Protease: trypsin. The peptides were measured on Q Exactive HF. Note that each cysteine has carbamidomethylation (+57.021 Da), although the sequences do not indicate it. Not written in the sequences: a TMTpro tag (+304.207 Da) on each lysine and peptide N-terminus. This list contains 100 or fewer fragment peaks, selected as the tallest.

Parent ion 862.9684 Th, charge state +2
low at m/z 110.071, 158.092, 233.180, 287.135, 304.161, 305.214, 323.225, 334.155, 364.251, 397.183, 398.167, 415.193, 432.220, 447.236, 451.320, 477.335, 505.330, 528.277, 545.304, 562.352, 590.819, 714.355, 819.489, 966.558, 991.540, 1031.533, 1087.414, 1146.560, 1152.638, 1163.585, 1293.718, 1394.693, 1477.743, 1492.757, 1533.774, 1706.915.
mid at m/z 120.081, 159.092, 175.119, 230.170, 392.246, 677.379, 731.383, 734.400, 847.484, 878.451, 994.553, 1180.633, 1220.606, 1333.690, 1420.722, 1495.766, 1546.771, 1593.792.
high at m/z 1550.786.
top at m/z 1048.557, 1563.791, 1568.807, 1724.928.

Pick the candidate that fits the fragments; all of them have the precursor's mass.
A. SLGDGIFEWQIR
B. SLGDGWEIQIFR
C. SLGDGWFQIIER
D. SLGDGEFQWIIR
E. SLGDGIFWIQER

The answer is E, SLGDGIFWIQER. b and y ions matched: 15 for A, 11 for B, 12 for C, 11 for D and 20 for E.

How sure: very strong
Annotated peaks: immonium F (120.081), y_1-17 (158.092), immonium W (159.092), y_1 (175.119), y_2-17 (287.135), y_2 (304.161), cleaved tag (305.214), a_1 (364.251), b_1 (392.246), y_3-17 (415.193), y_3 (432.220), IFW internal (447.236), a_2 (477.335), b_2 (505.330), y_4-17 (528.277), y_4 (545.304), b_3 (562.352), b_4 (677.379), y_5-17 (714.355), y_5 (731.383), b_5 (734.400), a_6 (819.489), b_6 (847.484), y_6 (878.451), a_7 (966.558), y_7 (991.540), b_7 (994.553), y_8-17 (1031.533), y_8 (1048.557), y_9-17 (1146.560), a_8 (1152.638), y_9 (1163.585), b_8 (1180.633), y_10 (1220.606), b_9 (1293.718), y_11 (1333.690), precursor (1724.928)